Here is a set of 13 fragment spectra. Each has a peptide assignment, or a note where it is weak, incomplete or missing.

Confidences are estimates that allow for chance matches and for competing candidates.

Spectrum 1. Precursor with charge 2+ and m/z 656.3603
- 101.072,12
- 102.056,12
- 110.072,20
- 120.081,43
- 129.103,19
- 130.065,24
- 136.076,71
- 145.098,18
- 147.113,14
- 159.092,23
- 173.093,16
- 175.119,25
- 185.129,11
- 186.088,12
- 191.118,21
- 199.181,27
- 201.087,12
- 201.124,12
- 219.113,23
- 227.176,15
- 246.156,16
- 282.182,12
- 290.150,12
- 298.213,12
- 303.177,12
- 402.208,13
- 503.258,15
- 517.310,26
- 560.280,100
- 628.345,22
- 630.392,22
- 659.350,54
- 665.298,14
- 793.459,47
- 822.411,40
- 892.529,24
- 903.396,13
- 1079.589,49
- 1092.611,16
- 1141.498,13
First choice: AFAEVYLGSVVR at M+1 (secure)
Formula: C61H95N15O17
Calculated mass: 1309.7030 Da
Bond coverage: 7 of 11
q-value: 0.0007
Protein: Nuclear pore complex protein (Tb11.02.0460, Q386L6)
Protein positions: 55-66
Order not shown by the fragments: A1-F2, G8-V11
Assignments: immonium E (102.056); immonium F (120.081); immonium Y (136.076); y1 (175.119); a2 (191.118); b2 (219.113); b3 (290.150); y5 (517.310); y6 (630.392); y7 (793.459); y8 (892.529); y10 (1092.611)

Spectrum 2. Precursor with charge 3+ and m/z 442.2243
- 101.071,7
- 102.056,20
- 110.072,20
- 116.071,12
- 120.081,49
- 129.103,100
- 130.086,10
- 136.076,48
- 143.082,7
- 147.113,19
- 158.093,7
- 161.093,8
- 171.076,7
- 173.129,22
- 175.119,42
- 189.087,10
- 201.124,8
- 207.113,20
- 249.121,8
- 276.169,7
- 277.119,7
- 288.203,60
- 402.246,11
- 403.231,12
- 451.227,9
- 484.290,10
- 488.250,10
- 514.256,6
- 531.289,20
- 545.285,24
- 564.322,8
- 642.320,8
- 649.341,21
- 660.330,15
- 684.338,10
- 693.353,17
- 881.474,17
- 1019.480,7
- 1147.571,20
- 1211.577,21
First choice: IKFEM(ox)EQN(deam)LR (probable)
Formula: C57H93N15O19S
Calculated mass: 1323.6493 Da
Bond coverage: 6 of 9
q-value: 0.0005
Protein: Keratin, type I cytoskeletal 9 (KRT9, P35527)
Protein positions: 241-250
Order not shown by the fragments: K2-M5
Assignments: immonium Q (101.071); immonium E (102.056); immonium F (120.081); y1-NH3 (158.093); y1 (175.119); y2 (288.203); y3 (403.231); y4 (531.289); y5-H2O (642.320); y5 (660.330); y8-CH4SO (1019.480); y9-CH4SO (1147.571); y9 (1211.577)

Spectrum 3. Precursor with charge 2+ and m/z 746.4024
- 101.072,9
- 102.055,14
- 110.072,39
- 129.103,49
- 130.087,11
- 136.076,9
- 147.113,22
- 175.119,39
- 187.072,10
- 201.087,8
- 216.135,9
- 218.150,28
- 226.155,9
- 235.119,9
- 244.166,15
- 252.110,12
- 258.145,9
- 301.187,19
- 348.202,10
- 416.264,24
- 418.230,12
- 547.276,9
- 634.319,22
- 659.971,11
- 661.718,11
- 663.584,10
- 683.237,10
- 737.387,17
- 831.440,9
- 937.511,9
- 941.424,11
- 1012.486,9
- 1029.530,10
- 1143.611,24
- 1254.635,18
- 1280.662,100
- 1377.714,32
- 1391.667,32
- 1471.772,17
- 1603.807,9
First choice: LPHNQQLLEAEAK at M+1 (secure)
Formula: C65H107N19O21
Calculated mass: 1489.7889 Da
Bond coverage: 7 of 12
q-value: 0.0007
Protein: Uncharacterized protein (Tb11.01.5780, Q382B8)
Protein positions: 639-651
Order not shown by the fragments: N4-L8, A10-E11
Assignments: immonium Q (101.072); immonium E (102.055); immonium H (110.072); y1-H2O (129.103); y1-NH3 (130.087); y1 (147.113); int. EA (201.087); y2 (218.150); int. PH (235.119); int. HN (252.110); b3 (348.202); y4 (418.230); y5 (547.276); precursor-NH3++ (737.387); y10 (1143.611); y11 (1280.662); y12 (1377.714)

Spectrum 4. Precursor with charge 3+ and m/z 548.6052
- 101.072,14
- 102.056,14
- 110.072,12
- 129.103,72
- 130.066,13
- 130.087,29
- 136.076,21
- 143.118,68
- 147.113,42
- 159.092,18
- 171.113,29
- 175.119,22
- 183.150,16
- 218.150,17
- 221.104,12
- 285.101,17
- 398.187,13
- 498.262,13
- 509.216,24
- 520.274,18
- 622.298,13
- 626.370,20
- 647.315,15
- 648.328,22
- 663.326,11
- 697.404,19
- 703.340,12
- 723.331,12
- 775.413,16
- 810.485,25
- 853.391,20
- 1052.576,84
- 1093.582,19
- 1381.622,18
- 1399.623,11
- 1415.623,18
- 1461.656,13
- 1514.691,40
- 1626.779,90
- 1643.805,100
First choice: KVEREESYLSSC(cam)R at M+1 (favoured)
Assignments: immonium E (102.056); immonium Y (136.076); y1 (175.119); y4 (509.216); y5 (622.298); y11 (1415.623); y12 (1514.691)

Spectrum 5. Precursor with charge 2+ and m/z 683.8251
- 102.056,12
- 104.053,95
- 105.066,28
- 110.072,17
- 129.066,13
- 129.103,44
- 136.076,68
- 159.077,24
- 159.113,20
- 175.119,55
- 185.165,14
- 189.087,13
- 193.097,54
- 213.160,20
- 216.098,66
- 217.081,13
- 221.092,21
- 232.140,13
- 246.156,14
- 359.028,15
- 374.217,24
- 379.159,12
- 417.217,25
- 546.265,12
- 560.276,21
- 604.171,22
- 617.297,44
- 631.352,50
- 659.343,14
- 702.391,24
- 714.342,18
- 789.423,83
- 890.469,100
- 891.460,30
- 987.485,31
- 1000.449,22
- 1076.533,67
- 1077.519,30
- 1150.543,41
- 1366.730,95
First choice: SAMGETSASGIAAGR at M+1 (secure)
Formula: C53H92N18O22S
Calculated mass: 1364.6354 Da
Bond coverage: 9 of 14
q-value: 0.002
Protein: 5'-3' exoribonuclease 2 (Tb07.26A24.100, Q57XA6)
Protein positions: 1264-1278
Order not shown by the fragments: S1-A2, G4-E5, S9-I11
Assignments: immonium E (102.056); immonium M (104.053); b2 (159.077); y1 (175.119); int. ASG (216.098); y2 (232.140); y4 (374.217); y7 (631.352); y8 (702.391); y9 (789.423); y10 (890.469); y12 (1076.533)

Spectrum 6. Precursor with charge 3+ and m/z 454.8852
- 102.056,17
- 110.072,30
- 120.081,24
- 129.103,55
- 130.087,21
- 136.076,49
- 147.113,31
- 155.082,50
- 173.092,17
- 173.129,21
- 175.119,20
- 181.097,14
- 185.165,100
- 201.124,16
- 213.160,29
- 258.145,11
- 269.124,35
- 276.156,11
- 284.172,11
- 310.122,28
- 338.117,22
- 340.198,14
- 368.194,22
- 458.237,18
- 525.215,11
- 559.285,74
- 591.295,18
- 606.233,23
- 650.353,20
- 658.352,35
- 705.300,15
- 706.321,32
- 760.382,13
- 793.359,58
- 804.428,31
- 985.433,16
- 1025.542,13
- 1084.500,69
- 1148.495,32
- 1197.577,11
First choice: YC(pam)PGNVVTSSHK (favoured)
Assignments: immonium H (110.072); y1-H2O (129.103); y1-NH3 (130.087); immonium Y (136.076); y1 (147.113); int. PGN (269.124); y2 (284.172); a2 (310.122); b2 (338.117); int. PGNV (368.194); y4 (458.237); y5 (559.285); y11-H2O++ (591.295); b5 (606.233); y6 (658.352); b6 (705.300); y10 (1025.542)

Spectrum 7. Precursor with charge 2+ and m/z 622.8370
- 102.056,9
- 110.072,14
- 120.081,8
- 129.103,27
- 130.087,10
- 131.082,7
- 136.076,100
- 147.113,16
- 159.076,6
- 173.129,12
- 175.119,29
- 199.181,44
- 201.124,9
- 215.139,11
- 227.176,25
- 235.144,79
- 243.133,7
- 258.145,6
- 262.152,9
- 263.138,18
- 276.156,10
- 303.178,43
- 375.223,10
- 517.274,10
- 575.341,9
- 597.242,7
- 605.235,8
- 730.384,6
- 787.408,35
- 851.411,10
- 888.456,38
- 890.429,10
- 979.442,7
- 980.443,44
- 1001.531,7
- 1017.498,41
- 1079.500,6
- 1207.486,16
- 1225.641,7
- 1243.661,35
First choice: ILETGGGVVDQR at M+1 (probable)
Formula: C52H90N16O19
Calculated mass: 1242.6568 Da
Bond coverage: 7 of 11
Order not shown by the fragments: G6-V8, V9-D10
Assignments: immonium E (102.056); y1 (175.119); a2 (199.181); b2 (227.176); y2 (303.178); y4 (517.274); y7 (730.384); y8 (787.408); y9 (888.456); y10 (1017.498); precursor (1243.661)

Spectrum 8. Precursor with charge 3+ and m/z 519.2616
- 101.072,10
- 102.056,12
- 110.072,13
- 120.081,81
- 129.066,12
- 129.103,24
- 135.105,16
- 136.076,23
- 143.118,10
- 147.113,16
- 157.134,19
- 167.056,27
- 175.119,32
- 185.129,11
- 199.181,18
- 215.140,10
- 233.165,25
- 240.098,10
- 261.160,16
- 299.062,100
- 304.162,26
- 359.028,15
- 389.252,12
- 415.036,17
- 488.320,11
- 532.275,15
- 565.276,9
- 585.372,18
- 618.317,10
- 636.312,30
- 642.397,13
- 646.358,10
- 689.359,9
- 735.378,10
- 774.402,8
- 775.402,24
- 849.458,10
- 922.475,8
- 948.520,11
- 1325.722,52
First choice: TGGQFISQVAENFR at M+2 (favoured)
Assignments: immonium Q (101.072); immonium E (102.056); immonium F (120.081); y1 (175.119); y9++ (532.275); y4 (565.276); y5 (636.312); y12-H2O++ (689.359); y6 (735.378)

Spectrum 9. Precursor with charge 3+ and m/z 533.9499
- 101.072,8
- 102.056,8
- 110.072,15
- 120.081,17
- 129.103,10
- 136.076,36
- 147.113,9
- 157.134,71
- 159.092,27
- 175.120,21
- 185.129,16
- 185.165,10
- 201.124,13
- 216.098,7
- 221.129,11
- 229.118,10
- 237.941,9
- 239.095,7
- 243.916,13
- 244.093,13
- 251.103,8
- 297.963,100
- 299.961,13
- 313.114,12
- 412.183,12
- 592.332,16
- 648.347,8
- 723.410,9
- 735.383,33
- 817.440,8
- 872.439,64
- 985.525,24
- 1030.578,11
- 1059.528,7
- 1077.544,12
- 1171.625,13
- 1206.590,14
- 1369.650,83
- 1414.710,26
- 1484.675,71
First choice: AINESVIHSLTC(cam)VR at M+1 (secure)
Formula: C67H115N21O22S
Calculated mass: 1597.8246 Da
Bond coverage: 7 of 13
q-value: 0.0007
Protein: Dynein heavy chain, putative (Tb11.02.0760, Q386I6)
Protein positions: 895-908
Order not shown by the fragments: A1-I2, N3-E4, S5-V6, L10-V13
Assignments: immonium E (102.056); immonium H (110.072); a2 (157.134); y1 (175.120); b2 (185.129); y5 (648.347); y6 (735.383); y7 (872.439); y8 (985.525); y10 (1171.625); y12 (1414.710)

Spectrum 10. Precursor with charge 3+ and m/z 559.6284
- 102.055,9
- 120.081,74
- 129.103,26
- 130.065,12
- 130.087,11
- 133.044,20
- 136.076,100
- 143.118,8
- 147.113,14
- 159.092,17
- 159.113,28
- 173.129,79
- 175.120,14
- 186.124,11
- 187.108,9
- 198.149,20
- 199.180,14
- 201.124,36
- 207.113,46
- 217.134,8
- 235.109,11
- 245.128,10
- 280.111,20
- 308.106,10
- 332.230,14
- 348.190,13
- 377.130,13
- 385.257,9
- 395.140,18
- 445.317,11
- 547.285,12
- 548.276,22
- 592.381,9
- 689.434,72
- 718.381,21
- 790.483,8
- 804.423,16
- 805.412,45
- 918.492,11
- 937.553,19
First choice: SLSSLGDVISGLAQ(deam)NSK (favoured)
Assignments: y1-H2O (129.103); y1-NH3 (130.087); y1 (147.113); a2 (173.129); b2 (201.124); y3 (348.190); y5 (548.276); y7 (718.381); y8 (805.412); y9 (918.492)

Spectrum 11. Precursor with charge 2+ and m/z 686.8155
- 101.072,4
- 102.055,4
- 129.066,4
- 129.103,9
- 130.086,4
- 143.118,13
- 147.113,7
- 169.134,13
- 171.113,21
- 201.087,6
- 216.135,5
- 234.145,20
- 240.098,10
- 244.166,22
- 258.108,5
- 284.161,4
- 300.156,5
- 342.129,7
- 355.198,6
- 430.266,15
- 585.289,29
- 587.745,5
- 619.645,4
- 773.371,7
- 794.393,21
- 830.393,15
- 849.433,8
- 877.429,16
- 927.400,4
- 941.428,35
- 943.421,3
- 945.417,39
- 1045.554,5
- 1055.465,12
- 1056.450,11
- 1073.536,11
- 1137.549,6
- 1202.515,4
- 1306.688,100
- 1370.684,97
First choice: VAEQN(deam)GSTPDEPK (secure)
Formula: C56H89N15O25
Calculated mass: 1371.6154 Da
Bond coverage: 8 of 12
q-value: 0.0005
Protein: RNA helicase (Tb05.45E22.770, Q57Z07)
Protein positions: 219-231
Order not shown by the fragments: V1-A2, S7-T8, P9-E11
Assignments: immonium Q (101.072); immonium E (102.055); y1-H2O (129.103); y1-NH3 (130.086); a2 (143.118); y1 (147.113); b2 (171.113); y2 (244.166); b3 (300.156); int. PDE (342.129); y3-H2O (355.198); y5 (585.289); y7 (773.371); y8 (830.393); y9-H2O (927.400); y9 (945.417); y10-H2O (1055.465); y10-NH3 (1056.450); y11 (1202.515)

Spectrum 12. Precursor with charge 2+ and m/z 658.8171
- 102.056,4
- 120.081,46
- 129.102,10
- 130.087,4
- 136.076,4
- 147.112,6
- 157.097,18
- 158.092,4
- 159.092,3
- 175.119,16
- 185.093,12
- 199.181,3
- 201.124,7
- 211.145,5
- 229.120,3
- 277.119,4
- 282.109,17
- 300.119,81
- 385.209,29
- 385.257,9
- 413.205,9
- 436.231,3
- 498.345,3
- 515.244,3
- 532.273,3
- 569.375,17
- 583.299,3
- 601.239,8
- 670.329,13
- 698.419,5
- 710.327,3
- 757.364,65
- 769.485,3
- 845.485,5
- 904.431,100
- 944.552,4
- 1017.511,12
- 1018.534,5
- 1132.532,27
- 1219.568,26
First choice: PSDIFSSFFGGR (secure)
Formula: C61H85N15O18
Calculated mass: 1315.6197 Da
Bond coverage: 9 of 11
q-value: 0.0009
Protein: Chaperone protein DnaJ, putative (30J2.30, Q585V4)
Protein positions: 87-98
Order not shown by the fragments: F9-G11
Assignments: immonium F (120.081); a2 (157.097); y1-NH3 (158.092); y1 (175.119); b2 (185.093); int. DI-CO (201.124); int. DI (229.120); b3-H2O (282.109); b3 (300.119); a4 (385.209); b4 (413.205); y4 (436.231); y5 (583.299); y6 (670.329); y7 (757.364); y8 (904.431); y9 (1017.511); y10 (1132.532); y11 (1219.568)

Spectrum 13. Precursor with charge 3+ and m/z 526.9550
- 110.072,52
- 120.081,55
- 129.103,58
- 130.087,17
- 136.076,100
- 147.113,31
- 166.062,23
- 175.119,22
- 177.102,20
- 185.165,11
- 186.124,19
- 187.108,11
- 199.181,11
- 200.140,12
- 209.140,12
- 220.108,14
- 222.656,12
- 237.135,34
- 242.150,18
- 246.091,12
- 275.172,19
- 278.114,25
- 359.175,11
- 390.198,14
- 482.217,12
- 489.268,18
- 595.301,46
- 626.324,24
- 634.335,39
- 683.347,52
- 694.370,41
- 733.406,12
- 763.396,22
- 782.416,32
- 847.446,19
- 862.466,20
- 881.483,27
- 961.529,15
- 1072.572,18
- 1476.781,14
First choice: YNVLQVVSKSAAD(cam)K (outside chance); or YNVLQVVSK(cam)SAADK (outside chance)
Assignments, assuming the first: y1-H2O (129.103); y1-NH3 (130.087); immonium Y (136.076); y1 (147.113); b2 (278.114); b3-H2O (359.175); y3 (390.198); y7 (763.396); y8 (862.466); y9 (961.529); y10-NH3 (1072.572)

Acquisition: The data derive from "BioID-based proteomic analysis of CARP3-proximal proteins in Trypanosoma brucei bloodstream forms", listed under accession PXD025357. In terms of species, the sample is from Trypanosoma brucei. The protease here was trypsin. The data come from Q Exactive. These are deconvoluted peaks, so an ion of higher charge, the precursor included, can appear at its 1+ m/z.